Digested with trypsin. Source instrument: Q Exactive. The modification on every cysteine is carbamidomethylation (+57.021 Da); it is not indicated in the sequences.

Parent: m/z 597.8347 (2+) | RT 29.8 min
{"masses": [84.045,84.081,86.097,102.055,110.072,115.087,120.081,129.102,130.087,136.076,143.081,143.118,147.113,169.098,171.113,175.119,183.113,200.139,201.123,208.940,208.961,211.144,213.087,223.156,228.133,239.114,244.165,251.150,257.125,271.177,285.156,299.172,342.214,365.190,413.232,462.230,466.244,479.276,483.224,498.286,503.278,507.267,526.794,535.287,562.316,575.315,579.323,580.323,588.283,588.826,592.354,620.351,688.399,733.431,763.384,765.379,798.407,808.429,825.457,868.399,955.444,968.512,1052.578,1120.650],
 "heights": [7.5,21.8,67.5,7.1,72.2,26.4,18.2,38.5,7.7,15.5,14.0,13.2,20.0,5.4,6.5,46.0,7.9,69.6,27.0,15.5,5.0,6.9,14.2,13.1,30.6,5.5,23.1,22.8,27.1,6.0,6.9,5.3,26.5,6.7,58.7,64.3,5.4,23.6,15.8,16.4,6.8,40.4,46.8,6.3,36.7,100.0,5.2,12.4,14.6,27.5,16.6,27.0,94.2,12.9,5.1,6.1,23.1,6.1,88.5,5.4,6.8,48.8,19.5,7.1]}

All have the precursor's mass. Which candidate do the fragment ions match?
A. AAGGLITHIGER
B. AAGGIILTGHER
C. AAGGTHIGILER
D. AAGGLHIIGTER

D, peptide AAGGLHIIGTER. Matches among the b and y ions: 9 for A, 9 for B, 7 for C and 15 for D.

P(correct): 0.99
Fragment annotation: y1 at 175.119, y4 at 462.230, y5 at 575.315, y6 at 688.399, y7 at 825.457, y7 2+ at 413.232, y9 2+ at 498.286, y10 at 1052.578, y10 2+ at 526.794, y11 2+ at 562.316, b2 at 143.081, b4 at 257.125, b6 at 507.267, b7 at 620.351, b8 at 733.431, y7-NH3 at 808.429, b4-H2O at 239.114, a2 at 115.087, a6 at 479.276, a7 at 592.354, precursor-H2O 2+ at 588.826, internal GL-CO at 143.118, internal GL at 171.113, internal LH-CO at 223.156, internal LH at 251.150, internal AGGL at 299.172, internal GGLH at 365.190, imm(E-H2O) at 84.045, imm(L/I) at 86.097, imm(E) at 102.055, imm(H) at 110.072
Another precursor seems to contribute: NIGISAHIDAGK, charge 2, m/z 598.33; its peaks: y1 at 147.113, b2 at 228.133, b3 at 285.156, y5 at 503.278, y8 at 798.407, y10 at 968.512